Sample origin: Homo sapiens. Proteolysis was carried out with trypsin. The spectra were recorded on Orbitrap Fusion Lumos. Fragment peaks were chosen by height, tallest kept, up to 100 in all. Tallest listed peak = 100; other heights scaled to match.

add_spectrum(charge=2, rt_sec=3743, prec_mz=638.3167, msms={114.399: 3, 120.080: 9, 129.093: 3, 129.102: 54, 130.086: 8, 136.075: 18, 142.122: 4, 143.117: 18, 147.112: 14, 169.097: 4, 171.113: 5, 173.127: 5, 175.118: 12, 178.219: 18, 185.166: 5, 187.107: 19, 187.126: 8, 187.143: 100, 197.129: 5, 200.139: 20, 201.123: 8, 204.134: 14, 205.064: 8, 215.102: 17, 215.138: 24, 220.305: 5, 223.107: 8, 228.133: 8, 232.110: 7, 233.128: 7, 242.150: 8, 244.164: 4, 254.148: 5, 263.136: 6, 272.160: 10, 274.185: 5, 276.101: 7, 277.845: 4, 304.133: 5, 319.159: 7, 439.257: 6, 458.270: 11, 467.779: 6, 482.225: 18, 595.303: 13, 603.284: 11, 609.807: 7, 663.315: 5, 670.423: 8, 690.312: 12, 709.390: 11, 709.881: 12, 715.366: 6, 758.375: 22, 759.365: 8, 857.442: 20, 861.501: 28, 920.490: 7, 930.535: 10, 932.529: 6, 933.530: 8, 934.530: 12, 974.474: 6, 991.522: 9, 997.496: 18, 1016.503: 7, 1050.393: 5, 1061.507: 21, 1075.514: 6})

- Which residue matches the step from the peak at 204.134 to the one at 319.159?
  The interval measures 115.025 and matches aspartate (D), residue mass 115.027.

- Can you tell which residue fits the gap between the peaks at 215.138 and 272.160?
  The observed gap, 57.022, agrees with the residue mass of glycine (G), 57.021.

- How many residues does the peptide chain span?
  Peptide length = 11 residues.

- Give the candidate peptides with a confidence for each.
  TLGM(+15.99)VYIYDGK
Probability: 99%

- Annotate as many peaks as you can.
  [(147.112, "y1"), (204.134, "y2"), (319.159, "y3"), (482.225, "y4"), (595.303, "y5"), (758.375, "y6"), (857.442, "y7"), (1061.507, "y9"), (215.138, "b2"), (272.160, "b3"), (129.102, "y1-H2O"), (130.086, "y1-NH3"), (187.107, "y2-NH3"), (997.496, "y9-CH4SO"), (197.129, "b2-H2O"), (254.148, "b3-H2O"), (663.315, "b6-H2O"), (187.143, "a2"), (244.164, "a3"), (304.133, "int GM(+15.99)V"), (136.075, "imm. Y")]